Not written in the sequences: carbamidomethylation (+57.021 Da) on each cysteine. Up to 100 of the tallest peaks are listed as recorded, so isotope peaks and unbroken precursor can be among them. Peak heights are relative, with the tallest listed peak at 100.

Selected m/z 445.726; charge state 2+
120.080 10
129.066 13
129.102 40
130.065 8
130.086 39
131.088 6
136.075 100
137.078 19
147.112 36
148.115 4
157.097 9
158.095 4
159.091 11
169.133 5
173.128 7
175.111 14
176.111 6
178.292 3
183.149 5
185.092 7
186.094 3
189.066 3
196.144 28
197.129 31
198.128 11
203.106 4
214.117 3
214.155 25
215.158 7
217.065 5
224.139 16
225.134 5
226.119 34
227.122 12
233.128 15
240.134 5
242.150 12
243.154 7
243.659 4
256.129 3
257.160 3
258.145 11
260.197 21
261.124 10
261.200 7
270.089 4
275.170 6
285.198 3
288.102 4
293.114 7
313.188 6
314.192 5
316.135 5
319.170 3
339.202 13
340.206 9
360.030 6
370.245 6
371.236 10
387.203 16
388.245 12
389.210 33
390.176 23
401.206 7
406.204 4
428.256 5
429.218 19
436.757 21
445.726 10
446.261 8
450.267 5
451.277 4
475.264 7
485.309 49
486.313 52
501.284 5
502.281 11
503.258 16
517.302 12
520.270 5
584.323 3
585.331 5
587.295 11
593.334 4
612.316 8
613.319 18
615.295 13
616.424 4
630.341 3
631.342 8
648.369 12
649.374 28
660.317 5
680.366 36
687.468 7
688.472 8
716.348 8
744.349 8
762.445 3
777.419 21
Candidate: none found

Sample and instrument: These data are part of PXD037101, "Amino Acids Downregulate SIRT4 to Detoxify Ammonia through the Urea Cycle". The sample analysed here came from Mus musculus. Experimental condition: material: liver; extract: carbamyl-lysine peptide immunoenrichment. Proteolytic enzyme: trypsin. Instrument and fragmentation method: Orbitrap Fusion Lumos, HCD.